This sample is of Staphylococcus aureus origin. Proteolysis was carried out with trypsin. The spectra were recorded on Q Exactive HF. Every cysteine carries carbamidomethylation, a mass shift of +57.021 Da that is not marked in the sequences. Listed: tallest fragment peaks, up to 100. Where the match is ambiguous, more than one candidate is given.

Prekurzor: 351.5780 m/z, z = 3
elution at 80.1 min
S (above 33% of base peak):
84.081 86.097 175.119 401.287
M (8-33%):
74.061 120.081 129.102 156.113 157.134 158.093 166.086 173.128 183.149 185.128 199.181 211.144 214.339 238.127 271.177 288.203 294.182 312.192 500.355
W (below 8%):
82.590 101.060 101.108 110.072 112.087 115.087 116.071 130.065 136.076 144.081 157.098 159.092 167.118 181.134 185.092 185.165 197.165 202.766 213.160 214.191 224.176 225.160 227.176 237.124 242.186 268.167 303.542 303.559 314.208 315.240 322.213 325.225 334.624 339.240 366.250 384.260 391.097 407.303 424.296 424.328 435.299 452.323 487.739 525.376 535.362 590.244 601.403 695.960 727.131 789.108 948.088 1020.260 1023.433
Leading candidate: KLPLTVLLR
Match confidence: confident, 99%
Matched intensity: 70% | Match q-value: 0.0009 | Observed mass: 1051.712 Da | Stretches of unproven order: K1-L2
Peak labels: [(86.097, "imm L/I"), (401.287, "y(3)"), (175.119, "y(1)"), (84.081, "imm K-NH3"), (288.203, "y(2)"), (74.061, "imm T"), (500.355, "y(4)"), (294.182, "int. PLT-H2O"), (183.149, "int. LP-CO"), (312.192, "int. PLT"), (211.144, "int. LP"), (271.177, "y(2)-NH3"), (158.093, "y(1)-NH3"), (199.181, "int. LL-CO"), (224.176, "b(2)-H2O"), (601.403, "y(5)"), (339.240, "b(3)"), (384.260, "y(3)-NH3"), (227.176, "int. LL"), (225.160, "b(2)-NH3"), (535.362, "b(5)-H2O"), (452.323, "b(4)"), (185.165, "int. VL-CO"), (213.160, "int. VL"), (435.299, "b(4)-NH3"), (101.108, "a(1)"), (242.186, "b(2)"), (112.087, "imm R-NH3"), (322.213, "b(3)-NH3"), (214.191, "a(2)"), (424.328, "a(4)"), (314.208, "int. LTV")]